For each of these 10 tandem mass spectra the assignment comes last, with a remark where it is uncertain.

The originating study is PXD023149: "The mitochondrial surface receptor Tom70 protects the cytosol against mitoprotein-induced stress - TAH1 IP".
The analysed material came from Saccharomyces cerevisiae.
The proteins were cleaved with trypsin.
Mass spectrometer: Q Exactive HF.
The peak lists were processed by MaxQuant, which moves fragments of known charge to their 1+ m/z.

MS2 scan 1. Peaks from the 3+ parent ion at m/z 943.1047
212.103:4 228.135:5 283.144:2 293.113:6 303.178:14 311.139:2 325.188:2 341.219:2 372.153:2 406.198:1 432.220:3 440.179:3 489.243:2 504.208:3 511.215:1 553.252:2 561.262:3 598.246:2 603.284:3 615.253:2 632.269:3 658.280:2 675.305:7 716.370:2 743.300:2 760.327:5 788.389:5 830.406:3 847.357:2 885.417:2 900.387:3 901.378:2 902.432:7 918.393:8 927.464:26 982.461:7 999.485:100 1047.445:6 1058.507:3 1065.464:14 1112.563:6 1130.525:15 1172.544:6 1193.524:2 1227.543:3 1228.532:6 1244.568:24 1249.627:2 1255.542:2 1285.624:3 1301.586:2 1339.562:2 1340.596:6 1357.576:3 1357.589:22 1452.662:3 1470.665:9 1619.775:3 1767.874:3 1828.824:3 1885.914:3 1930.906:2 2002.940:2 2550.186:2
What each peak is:
mz,ion
303.18,y2
432.22,y3
561.26,y4
675.31,y5
788.39,y6
902.43,y7
999.49,y8
1828.82,b15
658.28,y5-NH3
982.46,y8-NH3
2002.94,y17-CH4SO
212.10,PN internal
228.14,NL internal
283.14,FY-CO internal
293.11,YE internal
311.14,FY internal
325.19,PNL internal
372.15,DQQ internal
406.20,YEI internal
440.18,FYE internal
511.22,AFYE internal
Call: FNKDQQSAFYEILN[-17.0265]M[+15.9949]PNLNEEQR
Confidence in the match: 30%
Also possible: -

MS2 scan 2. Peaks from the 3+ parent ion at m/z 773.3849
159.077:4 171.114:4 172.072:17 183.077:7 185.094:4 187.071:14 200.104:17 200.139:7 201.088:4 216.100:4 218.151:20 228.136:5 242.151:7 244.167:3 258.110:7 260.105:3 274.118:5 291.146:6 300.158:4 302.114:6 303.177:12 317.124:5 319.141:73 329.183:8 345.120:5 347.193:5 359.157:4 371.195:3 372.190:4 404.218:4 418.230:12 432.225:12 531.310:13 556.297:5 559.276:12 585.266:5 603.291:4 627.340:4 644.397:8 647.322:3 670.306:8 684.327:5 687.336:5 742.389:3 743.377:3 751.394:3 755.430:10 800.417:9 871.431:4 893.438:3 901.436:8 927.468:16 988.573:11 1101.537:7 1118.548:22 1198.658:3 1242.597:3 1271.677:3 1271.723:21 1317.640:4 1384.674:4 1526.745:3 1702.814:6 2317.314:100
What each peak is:
mz,ion
172.07,b2
319.14,b3
432.23,b4
647.32,b6
1118.55,b10
1702.81,b16
901.44,b17^2
200.10,y2-H2O
201.09,y2-NH3
302.11,b3-NH3
742.39,b7-H2O
743.38,b7-NH3
1101.54,b10-NH3
291.15,a3
258.11,GEA internal
300.16,LGE internal
329.18,IQS internal
359.16,KDD internal
371.20,LGEA internal
372.19,SANV internal
585.27,PSQSAN internal
Call: NGFIQSLKDDPSQSANVLGEAQ
Confidence in the match: 85%
Also possible: -
Matched intensity: 36%
Bond coverage: 7 of 21
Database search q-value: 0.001
Protein match: Immunoglobulin G-binding protein A (spa, P38507)
Residues whose order the peaks leave open: N1-G2, Q5-S6, L7-D10, P11-N16, L18-Q22

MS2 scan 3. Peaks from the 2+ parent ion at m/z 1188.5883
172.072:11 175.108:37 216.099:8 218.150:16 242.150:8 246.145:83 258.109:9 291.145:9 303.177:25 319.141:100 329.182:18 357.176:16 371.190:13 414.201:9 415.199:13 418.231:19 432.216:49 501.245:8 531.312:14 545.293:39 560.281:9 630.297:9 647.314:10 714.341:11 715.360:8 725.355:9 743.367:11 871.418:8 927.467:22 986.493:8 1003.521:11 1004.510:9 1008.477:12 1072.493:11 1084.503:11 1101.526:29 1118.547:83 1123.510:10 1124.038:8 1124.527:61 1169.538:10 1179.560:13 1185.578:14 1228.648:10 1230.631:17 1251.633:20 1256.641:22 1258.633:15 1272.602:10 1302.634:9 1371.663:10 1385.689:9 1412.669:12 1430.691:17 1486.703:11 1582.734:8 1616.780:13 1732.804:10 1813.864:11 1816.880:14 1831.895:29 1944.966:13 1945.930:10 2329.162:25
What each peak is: no ion series assigned
Call: no peptide assigned

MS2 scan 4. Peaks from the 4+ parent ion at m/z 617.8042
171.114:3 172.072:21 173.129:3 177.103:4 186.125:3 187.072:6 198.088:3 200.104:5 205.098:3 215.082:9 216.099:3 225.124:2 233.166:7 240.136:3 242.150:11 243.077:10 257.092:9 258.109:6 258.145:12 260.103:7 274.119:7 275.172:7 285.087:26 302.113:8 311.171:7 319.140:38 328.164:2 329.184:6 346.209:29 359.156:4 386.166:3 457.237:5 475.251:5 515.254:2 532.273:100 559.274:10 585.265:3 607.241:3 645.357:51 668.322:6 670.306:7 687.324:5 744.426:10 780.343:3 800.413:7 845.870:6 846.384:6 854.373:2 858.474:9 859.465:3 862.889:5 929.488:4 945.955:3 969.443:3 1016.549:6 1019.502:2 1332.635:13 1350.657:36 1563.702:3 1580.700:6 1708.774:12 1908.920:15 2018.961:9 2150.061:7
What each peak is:
mz,ion
275.17,y2
346.21,y3
475.25,y4
532.27,y5
645.36,y6
744.43,y7
858.47,y8
1016.55,y10
1580.70,y15
1908.92,y18
2150.06,y20
172.07,b2
319.14,b3
862.89,b16^2
258.15,y2-NH3
329.18,y3-NH3
457.24,y4-H2O
515.25,y5-NH3
1563.70,y15-NH3
846.38,y16-NH3^2
945.96,y18-H2O^2
2018.96,y19-H2O
302.11,b3-NH3
854.37,b16-NH3^2
171.11,LG internal
177.10,GF-CO internal
187.07,GE internal
198.09,QS-H2O internal
200.10,AQ internal
205.10,GF internal
216.10,QS internal
242.15,IQ internal
258.11,GEA internal
386.17,GEAQ internal
585.27,PSQSAN internal
Call: NGFIQSLKDDPSQSANVLGEAQK plus a sodium ion in place of a proton (+21.982 Da), site not determined
Confidence in the match: 90%
Also possible: -
Protein match: Immunoglobulin G-binding protein A (spa, P38507)

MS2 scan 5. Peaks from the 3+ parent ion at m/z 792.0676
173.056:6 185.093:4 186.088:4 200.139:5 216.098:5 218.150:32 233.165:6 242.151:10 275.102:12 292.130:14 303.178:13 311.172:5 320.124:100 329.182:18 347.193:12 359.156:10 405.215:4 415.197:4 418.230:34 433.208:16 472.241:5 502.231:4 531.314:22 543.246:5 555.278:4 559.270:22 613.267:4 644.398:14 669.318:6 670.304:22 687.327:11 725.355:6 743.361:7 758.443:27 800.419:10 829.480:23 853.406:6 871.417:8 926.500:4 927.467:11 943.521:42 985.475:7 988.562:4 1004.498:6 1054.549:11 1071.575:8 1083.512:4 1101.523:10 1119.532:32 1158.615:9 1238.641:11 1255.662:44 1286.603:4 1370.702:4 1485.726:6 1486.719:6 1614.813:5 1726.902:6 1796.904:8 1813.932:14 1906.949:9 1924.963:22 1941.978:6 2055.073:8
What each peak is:
mz,ion
218.15,y2
347.19,y3
418.23,y4
531.31,y5
644.40,y6
758.44,y7
829.48,y8
1614.81,y15
200.14,y2-H2O
329.18,y3-H2O
926.50,y9-H2O
1054.55,y10-H2O
1238.64,y12-H2O
1796.90,y17-H2O
1924.96,y18-H2O
415.20,b4-NH3
1101.52,b10-NH3
359.16,KDD internal
472.24,LKDD internal
Call: NGFIQSLKDDPSQS[+27.9949]ANLLAEAK
Confidence in the match: 40%
Also possible: -

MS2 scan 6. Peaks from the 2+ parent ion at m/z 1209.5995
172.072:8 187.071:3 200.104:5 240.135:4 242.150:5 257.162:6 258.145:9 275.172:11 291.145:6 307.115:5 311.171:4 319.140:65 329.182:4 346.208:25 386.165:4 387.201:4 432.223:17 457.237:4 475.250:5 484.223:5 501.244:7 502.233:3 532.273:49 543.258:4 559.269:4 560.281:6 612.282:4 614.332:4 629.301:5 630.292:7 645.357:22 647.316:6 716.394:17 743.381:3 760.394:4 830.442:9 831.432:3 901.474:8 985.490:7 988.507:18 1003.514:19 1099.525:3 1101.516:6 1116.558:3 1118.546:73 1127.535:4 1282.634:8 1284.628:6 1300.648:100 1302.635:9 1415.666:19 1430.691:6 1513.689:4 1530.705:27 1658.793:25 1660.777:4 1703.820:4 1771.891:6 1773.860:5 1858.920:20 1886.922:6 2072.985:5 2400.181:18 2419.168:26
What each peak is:
mz,ion
275.17,y2
346.21,y3
475.25,y4
532.27,y5
645.36,y6
716.39,y7
830.44,y8
901.47,y9
988.51,y10
1116.56,y11
1300.65,y13
1415.67,y14
1530.71,y15
1658.79,y16
1771.89,y17
1858.92,y18
172.07,b2
319.14,b3
432.22,b4
560.28,b5
647.32,b6
760.39,b7
1003.51,b9
1118.55,b10
1302.64,b12
1430.69,b13
1886.92,b18
2072.99,b20
257.16,y2-H2O
258.15,y2-NH3
329.18,y3-NH3
457.24,y4-H2O
1099.53,y11-NH3
1282.63,y13-H2O
1513.69,y15-NH3
543.26,b5-NH3
629.30,b6-H2O
630.29,b6-NH3
1101.52,b10-NH3
1284.63,b12-H2O
1127.54,b22-H2O^2
291.15,a3
187.07,GE internal
200.10,AQ internal
242.15,IQ internal
386.17,GEAQ internal
Call: NGFIQSLKDDPSQSANALGEAQK
Confidence in the match: 75%
Also possible: -

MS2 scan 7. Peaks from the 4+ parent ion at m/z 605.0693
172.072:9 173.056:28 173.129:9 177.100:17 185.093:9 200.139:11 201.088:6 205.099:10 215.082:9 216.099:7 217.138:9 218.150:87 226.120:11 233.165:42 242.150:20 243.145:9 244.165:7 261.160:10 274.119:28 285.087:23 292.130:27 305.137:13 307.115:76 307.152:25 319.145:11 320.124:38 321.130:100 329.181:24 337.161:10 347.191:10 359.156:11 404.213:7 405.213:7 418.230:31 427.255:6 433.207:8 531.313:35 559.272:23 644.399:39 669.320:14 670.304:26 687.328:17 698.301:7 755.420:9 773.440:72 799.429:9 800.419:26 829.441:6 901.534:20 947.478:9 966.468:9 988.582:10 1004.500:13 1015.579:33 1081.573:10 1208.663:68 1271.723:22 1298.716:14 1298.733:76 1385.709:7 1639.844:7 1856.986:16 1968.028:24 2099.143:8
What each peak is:
mz,ion
218.15,y2
347.19,y3
418.23,y4
531.31,y5
644.40,y6
773.44,y7
901.53,y8
988.58,y9
1271.72,y12
829.44,y15^2
2099.14,y19
172.07,b2
319.15,b3
200.14,y2-H2O
329.18,y3-H2O
755.42,y7-H2O
1639.84,y15-H2O
1968.03,y18-H2O
427.26,EILA internal
Call: NGFIQSLK[+27.9949]DDPSVSKEILAEAK
Confidence in the match: 55%
Also possible: NGFIQS[+27.9949]LKDDPSVSKEILAEAK, probability 20%; NGFIQSLKDDPS[+27.9949]VSKEILAEAK, probability 10%
The fragments leave the site open.
Protein match: Immunoglobulin G-binding protein A (spa, P38507)

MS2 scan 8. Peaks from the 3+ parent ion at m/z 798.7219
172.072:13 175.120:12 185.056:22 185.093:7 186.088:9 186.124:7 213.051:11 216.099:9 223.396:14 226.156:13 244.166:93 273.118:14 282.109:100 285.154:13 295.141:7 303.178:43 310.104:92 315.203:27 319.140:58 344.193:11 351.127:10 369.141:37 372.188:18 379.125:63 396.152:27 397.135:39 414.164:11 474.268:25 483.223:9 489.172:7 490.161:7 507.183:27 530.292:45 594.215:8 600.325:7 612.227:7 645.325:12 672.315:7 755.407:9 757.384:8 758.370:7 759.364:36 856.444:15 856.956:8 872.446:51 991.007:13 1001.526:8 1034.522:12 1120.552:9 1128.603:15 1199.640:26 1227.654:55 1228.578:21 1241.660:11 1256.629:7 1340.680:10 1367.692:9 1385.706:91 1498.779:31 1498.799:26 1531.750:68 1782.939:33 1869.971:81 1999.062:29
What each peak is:
mz,ion
244.17,y2
315.20,y3
530.29,y5
645.33,y6
759.36,y7
872.45,y8
1128.60,y10
1199.64,y11
600.33,y11^2
1385.71,y13
1498.78,y14
1782.94,y17
1869.97,y18
213.05,b2
310.10,b3
397.14,b4
612.23,b6
226.16,y2-H2O
1367.69,y13-H2O
991.01,y19-NH3^2
1034.52,y20-NH3^2
379.13,b4-H2O
507.18,b5-H2O
594.22,b6-H2O
185.06,a2
282.11,a3
369.14,a4
185.09,PS internal
186.09,AN internal
216.10,SQ internal
273.12,SAN internal
285.15,ANV internal
372.19,SANV internal
Call: D[-18.0106]DPSQSANVLGEAQKLNDSQAPK
Confidence in the match: 40%
Also possible: DD[-18.0106]PSQSANVLGEAQKLNDSQAPK, probability 40%; DDPS[-18.0106]QSANVLGEAQKLNDSQAPK, probability 5%
The fragments leave the site open.
Protein match: Immunoglobulin G-binding protein A (spa, P38507)

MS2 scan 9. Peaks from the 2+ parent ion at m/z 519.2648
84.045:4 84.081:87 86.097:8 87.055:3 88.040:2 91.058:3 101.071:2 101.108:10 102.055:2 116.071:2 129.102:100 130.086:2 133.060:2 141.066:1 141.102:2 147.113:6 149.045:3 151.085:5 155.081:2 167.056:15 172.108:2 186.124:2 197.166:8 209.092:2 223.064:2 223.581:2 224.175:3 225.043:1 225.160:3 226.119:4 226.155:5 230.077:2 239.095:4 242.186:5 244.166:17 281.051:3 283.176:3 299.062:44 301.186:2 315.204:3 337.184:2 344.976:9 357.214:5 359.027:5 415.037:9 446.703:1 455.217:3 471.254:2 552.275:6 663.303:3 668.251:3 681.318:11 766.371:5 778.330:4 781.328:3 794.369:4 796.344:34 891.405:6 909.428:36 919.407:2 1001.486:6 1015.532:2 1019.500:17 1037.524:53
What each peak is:
mz,ion
147.11,y1
244.17,y2
681.32,y6
796.34,y7
909.43,y8
455.22,y8^2
242.19,b2
357.21,b3
794.37,b7
129.10,y1-H2O
130.09,y1-NH3
226.16,y2-H2O
663.30,y6-H2O
778.33,y7-H2O
446.70,y8-NH3^2
224.18,b2-H2O
225.16,b2-NH3
101.11,a1
766.37,a7
1037.52,p
84.08,Imm-K-NH3
86.10,Imm-L/I
88.04,Imm-D
Call: KIDGDDKPK + a sodium ion in place of a proton (+21.982 Da) (site open)
Confidence in the match: 75%
Also possible: -

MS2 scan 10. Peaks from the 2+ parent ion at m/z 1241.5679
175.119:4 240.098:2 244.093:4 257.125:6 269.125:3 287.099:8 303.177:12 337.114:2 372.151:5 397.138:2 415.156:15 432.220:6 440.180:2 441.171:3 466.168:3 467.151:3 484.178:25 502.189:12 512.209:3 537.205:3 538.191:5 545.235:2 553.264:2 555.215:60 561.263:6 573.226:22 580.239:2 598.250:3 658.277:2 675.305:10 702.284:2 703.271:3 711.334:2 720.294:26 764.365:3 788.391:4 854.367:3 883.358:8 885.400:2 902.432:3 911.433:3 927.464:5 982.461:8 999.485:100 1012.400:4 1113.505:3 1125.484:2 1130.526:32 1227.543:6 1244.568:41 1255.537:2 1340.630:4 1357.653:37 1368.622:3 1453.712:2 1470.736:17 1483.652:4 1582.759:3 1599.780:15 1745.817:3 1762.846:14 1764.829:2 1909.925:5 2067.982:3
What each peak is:
mz,ion
175.12,y1
303.18,y2
432.22,y3
561.26,y4
675.31,y5
788.39,y6
902.43,y7
999.49,y8
1130.53,y9
1244.57,y10
1357.65,y11
1470.74,y12
1599.78,y13
1762.85,y14
1909.93,y15
2067.98,y17
287.10,b2
415.16,b3
502.19,b4
573.23,b5
720.29,b6
883.36,b7
1012.40,b8
1125.48,b9
1483.65,b12
658.28,y5-NH3
885.40,y7-NH3
982.46,y8-NH3
1113.51,y9-NH3
1227.54,y10-NH3
1340.63,y11-NH3
1453.71,y12-NH3
1582.76,y13-NH3
1745.82,y14-NH3
484.18,b4-H2O
555.22,b5-H2O
702.28,b6-H2O
703.27,b6-NH3
545.24,a5
244.09,NE internal
257.13,QQ internal
440.18,FYE internal
553.26,FYEI internal
Call: [+43.0058]-DQQSAFYEILNMPNLNEEQR
Confidence in the match: 85%
Also possible: -
Matched intensity: 90%
Bond coverage: 18 of 19
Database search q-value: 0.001
Protein match: Immunoglobulin G-binding protein A (spa, P38507)
Residues whose order the peaks leave open: D1-Q2